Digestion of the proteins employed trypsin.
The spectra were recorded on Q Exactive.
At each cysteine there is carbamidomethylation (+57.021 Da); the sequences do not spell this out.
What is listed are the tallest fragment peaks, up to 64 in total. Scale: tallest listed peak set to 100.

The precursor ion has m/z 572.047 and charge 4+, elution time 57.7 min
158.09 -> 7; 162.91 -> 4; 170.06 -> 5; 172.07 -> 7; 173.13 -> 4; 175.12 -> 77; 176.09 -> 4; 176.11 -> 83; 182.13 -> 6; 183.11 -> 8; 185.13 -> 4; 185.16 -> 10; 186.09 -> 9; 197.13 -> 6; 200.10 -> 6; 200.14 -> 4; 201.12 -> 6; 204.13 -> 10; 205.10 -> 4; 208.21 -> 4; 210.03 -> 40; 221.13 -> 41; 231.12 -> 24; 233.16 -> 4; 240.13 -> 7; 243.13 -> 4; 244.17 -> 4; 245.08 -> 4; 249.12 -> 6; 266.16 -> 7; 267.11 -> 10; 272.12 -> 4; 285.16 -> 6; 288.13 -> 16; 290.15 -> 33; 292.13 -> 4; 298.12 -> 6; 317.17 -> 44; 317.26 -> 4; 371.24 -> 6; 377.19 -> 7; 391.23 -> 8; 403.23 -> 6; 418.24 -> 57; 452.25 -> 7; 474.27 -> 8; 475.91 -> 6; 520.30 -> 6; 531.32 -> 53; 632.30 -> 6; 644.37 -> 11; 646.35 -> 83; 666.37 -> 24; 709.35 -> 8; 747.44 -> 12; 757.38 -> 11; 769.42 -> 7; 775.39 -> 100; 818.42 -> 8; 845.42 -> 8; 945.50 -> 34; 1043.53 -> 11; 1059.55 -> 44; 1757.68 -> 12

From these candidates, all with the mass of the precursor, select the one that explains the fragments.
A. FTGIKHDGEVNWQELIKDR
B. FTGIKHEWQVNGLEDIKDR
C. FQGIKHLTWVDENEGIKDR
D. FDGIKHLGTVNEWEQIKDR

The answer is FTGIKHEWQVNGLEDIKDR, option B.

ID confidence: 0.99
Peak identities:
  175.12 y1
  290.15 y2
  418.24 y3
  531.32 y4
  266.16 y4^2+
  646.35 y5
  775.39 y6
  945.50 y8
  1059.55 y9
  249.12 b2
  158.09 y1-NH3
  757.38 y6-H2O
  288.13 b3-H2O
  666.37 b6-H2O
  221.13 a2
  172.07 internal-NG
  243.13 internal-LE
  245.08 internal-ED
  267.11 internal-HE
  285.16 internal-NGL